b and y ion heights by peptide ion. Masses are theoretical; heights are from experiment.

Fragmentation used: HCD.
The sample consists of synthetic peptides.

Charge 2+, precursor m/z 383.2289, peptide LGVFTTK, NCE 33
652.366 / 100 [y6]
496.277 / 42 [y4]
349.208 / 38 [y3]
248.160 / 32 [y2]
595.345 / 21 [y5]
171.113 / 21 [b2]
147.113 / 15 [y1]
270.181 / 3 [b3]
298.176 / 1 [y5++]

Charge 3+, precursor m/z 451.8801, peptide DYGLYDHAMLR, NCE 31
538.271 / 100 [y9++]
453.219 / 82 [y7++]
490.281 / 77 [y4]
314.173 / 70 [y5++]
627.340 / 67 [y5]
742.366 / 55 [y6]
175.119 / 43 [y1]
905.430 / 41 [y7]
371.687 / 35 [y6++]
419.243 / 33 [y3]
279.098 / 27 [b2]
509.761 / 23 [y8++]
336.119 / 12 [b3]
288.203 / 11 [y2]
449.203 / 3 [b4]
619.803 / 2 [y10++]
1018.514 / 1 [y8]

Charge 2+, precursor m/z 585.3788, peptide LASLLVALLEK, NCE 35
672.429 / 100 [y6]
785.513 / 97 [y7]
185.128 / 93 [b2]
985.629 / 87 [y9]
573.361 / 61 [y5]
272.160 / 56 [b3]
389.239 / 29 [y3]
1056.666 / 28 [y10]
898.597 / 25 [y8]
502.324 / 23 [y4]
147.113 / 22 [y1]
385.245 / 18 [b4]
276.155 / 17 [y2]
597.397 / 12 [b6]
498.329 / 10 [b5]
668.434 / 6 [b7]

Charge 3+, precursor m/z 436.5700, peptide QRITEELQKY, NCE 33
310.176 / 100 [y2]
628.341 / 81 [b5]
757.384 / 72 [b6]
499.299 / 50 [b4]
285.167 / 49 [b2]
438.235 / 34 [y3]
182.081 / 33 [y1]
398.251 / 32 [b3]
551.319 / 27 [y4]
680.361 / 17 [y5]
870.468 / 9 [b7]
276.163 / 7 [y4++]
809.404 / 6 [y6]
250.153 / 4 [b4++]
998.527 / 4 [b8]
563.814 / 3 [b9++]
379.196 / 2 [b6++]
314.674 / 2 [b5++]
590.322 / 2 [y9++]
143.087 / 1 [b2++]

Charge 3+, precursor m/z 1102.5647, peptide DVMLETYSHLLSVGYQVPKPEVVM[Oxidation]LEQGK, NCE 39
215.103 / 100 [b2]
346.143 / 81 [b3]
204.134 / 33 [y2]
574.320 / 28 [y5]
1189.556 / 28 [b10]
332.193 / 27 [y3]
1145.587 / 27 [y10]
1302.640 / 26 [b11]
1076.472 / 21 [b9]
461.235 / 20 [y4]
721.355 / 19 [y6]
588.270 / 18 [b5]
459.227 / 17 [b4]
147.113 / 14 [y1]
1370.735 / 14 [y12]
689.317 / 12 [b6]
1545.762 / 10 [b14]
919.492 / 9 [y8]
1129.580 / 8 [b20++]
573.297 / 8 [y10++]
820.423 / 8 [y7]